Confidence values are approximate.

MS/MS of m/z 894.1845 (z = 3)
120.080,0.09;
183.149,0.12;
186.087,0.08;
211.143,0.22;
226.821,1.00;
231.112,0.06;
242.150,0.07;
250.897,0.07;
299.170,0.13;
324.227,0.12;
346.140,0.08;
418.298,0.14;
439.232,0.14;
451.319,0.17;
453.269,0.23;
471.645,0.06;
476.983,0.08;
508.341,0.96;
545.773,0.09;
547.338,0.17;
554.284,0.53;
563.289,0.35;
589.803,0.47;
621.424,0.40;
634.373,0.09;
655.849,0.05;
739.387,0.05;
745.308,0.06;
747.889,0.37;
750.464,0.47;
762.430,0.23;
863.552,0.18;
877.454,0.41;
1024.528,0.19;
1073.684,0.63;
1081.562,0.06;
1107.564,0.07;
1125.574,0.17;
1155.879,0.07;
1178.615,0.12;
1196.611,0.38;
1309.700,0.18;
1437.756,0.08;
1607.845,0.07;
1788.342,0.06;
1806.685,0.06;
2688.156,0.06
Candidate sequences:
- [TMTpro]-IESQDFTAIQGLPLIELGK[TMTpro] [very strong]
Elemental formula: C110[13C]14H204N24[15N]4O36 | Theoretical neutral mass: 2679.5344 Da | Explained intensity: 61% | Bonds covered: 16 of 18 | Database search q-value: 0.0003 | Source protein: 7-methyl-GTP pyrophosphatase (Bd2448, Q6MKE8) | Position in protein: 164-182 | Taxon: Bdellovibrio bacteriovorus | Precursor neutral mass: 2679.532 Da
Ion assignments: {"imm(F)": 120.08, "internal-LP-CO": 183.15, "internal-QG": 186.09, "internal-LP": 211.14, "internal-IQ": 242.15, "internal-IQG": 299.17, "internal-LPL": 324.23, "b1": 418.30, "y1": 451.32, "internal-PLIE": 453.27, "y2": 508.34, "b2": 547.34, "y3": 621.42, "b3": 634.37, "y4": 750.46, "b4": 762.43, "y5": 863.55, "b5": 877.45, "b6": 1024.53, "y7": 1073.68, "b7-H2O": 1107.56, "b7": 1125.57, "b8": 1196.61, "b9": 1309.70, "b10": 1437.76, "b12": 1607.85}

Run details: Sample: Bdellovibrio bacteriovorus HD100. Sample details: strain: HD100 and K-12 MG1655; material: cell pellet; genotype: wild type; medium: Ca/HEPES buffer. Peptides were produced with trypsin as the protease. The measurements were made on Orbitrap Fusion Lumos.